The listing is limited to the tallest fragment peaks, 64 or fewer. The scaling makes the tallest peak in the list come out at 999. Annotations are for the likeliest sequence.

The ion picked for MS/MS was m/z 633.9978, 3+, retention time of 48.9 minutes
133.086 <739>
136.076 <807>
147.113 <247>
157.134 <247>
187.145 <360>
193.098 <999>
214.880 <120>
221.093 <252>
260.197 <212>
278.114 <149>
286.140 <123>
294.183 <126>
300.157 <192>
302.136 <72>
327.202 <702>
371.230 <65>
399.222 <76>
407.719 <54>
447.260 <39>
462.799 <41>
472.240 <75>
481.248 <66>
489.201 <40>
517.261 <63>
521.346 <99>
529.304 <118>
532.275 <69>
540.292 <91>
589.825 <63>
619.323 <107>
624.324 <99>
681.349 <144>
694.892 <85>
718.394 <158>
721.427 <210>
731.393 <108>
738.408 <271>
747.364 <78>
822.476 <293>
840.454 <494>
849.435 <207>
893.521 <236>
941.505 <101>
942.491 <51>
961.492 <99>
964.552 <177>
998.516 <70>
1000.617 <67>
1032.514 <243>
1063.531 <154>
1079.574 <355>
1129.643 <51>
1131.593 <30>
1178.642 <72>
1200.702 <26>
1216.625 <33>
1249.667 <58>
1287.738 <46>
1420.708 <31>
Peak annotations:
147.113: y1 +K
260.197: y2 +I
1000.617: y8
1200.702: y10 +AE
1287.738: y11 +S
694.892: y12^2+ +T
738.408: y13^2+ +S
840.454: y15^2+ +GF
221.093: b2 +GY
278.114: b3 +G
193.098: a2
371.230: KEI internal
136.076: immonium Y
ID: GYGFSTSAEKEIVRDIK
P(correct): 99%
Theoretical neutral mass: 1898.9738 Da
Intensity explained: 36%
Protein: Actin-1 (ACT1, Q8I4X0)
Organism: Plasmodium falciparum
Measured neutral mass: 1898.972 Da
Order not shown by the fragments: G1-Y2, A8-E9, K10-D15

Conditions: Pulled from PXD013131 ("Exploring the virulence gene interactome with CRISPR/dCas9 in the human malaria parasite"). Sample from Plasmodium falciparum 3D7. Formaldehyde cross-linked ring-stage parasites, nuclear chromatin sonicated, anti-HA immunoprecipitation of dCas9-3HA, on-bead trypsin/LysC digestion, C18 StageTip desalting; nanoLC-MS/MS data-dependent label-free on Q Exactive HF-X. Sample conditions: strain: 3D7. Digestion was done with trypsin. Instrument: Q Exactive HF-X (fragmentation by HCD).